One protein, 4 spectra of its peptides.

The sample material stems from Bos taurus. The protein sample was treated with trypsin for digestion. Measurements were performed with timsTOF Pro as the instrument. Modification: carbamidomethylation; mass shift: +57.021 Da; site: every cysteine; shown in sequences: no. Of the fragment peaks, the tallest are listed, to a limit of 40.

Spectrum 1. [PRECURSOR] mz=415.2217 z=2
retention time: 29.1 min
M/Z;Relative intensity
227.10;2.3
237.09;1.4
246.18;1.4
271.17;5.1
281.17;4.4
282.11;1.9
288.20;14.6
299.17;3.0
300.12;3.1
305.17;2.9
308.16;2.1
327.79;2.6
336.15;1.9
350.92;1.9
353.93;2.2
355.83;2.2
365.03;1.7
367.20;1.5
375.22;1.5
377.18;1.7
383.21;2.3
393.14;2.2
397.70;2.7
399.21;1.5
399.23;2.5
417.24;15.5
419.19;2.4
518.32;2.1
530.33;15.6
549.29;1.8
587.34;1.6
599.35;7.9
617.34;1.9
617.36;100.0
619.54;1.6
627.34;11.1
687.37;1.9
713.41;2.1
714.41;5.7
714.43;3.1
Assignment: DPSLELR
Confidence in the match: near certain
Alternatives: n/a
Marked peaks: 617.36: y5; 530.33: y4; 417.24: y3; 288.20: y2; 599.35: y5-18; 714.41: y6; 271.17: y2-17; 300.12: b3; 399.23: y3-18; 282.11: b3-18

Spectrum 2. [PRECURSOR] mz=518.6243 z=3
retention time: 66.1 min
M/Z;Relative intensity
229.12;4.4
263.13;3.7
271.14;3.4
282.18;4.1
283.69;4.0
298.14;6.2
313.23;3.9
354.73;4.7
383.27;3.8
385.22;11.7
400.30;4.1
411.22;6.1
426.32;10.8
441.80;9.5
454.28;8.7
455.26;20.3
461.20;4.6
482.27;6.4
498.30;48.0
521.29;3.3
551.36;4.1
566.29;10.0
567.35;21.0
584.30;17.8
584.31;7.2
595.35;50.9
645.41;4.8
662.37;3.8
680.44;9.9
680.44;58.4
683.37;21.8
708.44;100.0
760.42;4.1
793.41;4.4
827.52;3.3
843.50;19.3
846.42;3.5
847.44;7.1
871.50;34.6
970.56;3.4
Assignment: LLRDPIYVEVSIH
Confidence in the match: near certain
Alternatives: n/a
Marked peaks: 708.44: b6; 680.44: a6; 595.35: b5; 498.30: b4; 871.50: b7; 683.37: y6; 567.35: a5; 455.26: y4; 843.50: a7; 584.30: y5; 385.22: internal LRD; 566.29: y5-18; 383.27: b3; 846.42: y7; 970.56: b8

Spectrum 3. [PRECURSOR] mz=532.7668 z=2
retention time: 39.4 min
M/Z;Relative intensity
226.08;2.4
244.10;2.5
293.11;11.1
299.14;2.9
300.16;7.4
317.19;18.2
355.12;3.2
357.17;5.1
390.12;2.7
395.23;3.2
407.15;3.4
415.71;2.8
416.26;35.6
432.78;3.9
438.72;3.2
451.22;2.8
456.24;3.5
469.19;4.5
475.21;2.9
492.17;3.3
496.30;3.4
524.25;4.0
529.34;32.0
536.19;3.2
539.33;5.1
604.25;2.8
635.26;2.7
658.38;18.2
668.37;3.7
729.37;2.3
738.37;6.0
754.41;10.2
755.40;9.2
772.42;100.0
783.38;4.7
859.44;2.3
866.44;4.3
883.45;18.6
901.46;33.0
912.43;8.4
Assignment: YENELVAAR
Confidence in the match: near certain
Alternatives: n/a
Marked peaks: 772.42: y7; 416.26: y4; 901.46: y8; 529.34: y5; 883.45: y8-18; 317.19: y3; 658.38: y6; 293.11: b2; 754.41: y7-18; 755.40: y7-17; 300.16: y3-17; 357.17: internal NEL; 524.25: prec-17^2; 456.24: internal NELV; 407.15: b3; 536.19: b4; 390.12: b3-17

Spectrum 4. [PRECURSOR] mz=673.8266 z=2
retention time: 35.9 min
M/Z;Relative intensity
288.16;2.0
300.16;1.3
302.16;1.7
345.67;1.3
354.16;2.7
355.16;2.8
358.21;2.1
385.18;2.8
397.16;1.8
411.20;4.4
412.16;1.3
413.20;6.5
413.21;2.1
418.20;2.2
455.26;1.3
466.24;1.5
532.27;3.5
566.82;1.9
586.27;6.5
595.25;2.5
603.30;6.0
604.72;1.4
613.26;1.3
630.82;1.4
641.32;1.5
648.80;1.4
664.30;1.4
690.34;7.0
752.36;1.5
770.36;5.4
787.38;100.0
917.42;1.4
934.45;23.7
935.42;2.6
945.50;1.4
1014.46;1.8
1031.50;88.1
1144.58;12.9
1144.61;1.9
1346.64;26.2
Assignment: SDLPFPSHYQR
Confidence in the match: near certain
Alternatives: n/a
Marked peaks: 787.38: y6; 1031.50: y8; 1346.64: prec; 934.45: y7; 1144.58: y9; 690.34: y5; 413.20: b4; 586.27: y4-17; 603.30: y4; 770.36: y6-17; 385.18: y6-18^2; 358.21: internal LPF; 288.16: a3; 466.24: y3; 917.42: y7-17; 345.67: y5^2; 455.26: internal LPFP

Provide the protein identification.
Zona pellucida sperm-binding protein 4 (ZP4, Q9BH11).

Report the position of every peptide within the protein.
YENELVAAR (255-263), LLRDPIYVEVSIH (341-353), DPSLELR (357-363), SDLPFPSHYQR (406-416).

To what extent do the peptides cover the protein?
Together they cover 40 out of 534 residues (7%).